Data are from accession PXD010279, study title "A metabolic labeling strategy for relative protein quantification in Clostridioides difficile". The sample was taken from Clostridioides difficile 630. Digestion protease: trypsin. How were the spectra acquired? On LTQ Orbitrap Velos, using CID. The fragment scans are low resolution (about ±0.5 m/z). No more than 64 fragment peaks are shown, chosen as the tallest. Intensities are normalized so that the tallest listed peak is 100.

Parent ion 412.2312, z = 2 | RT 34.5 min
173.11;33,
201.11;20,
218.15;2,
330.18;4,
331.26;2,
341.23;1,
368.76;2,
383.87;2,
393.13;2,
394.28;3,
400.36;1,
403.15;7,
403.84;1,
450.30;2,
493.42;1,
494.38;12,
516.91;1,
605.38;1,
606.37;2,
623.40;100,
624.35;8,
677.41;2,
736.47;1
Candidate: SLEYLAK - very high, 99%
Mods: none
Chemical formula: C38H62N8O12
Calculated mass: 822.4487 Da
Precursor error: -1.1 ppm
Matched intensity: 89%
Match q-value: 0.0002
From protein: Delta-aminolevulinic acid dehydratase (hemB, Q180R7)
Species: Clostridioides difficile
Fragment ions: 173.11 -> a2, 201.11 -> b2, 218.15 -> y2, 330.18 -> b3, 403.15 -> parent-H2O^2+, 494.38 -> y4, 623.40 -> y5, 624.35 -> y5 iso1, 677.41 -> b6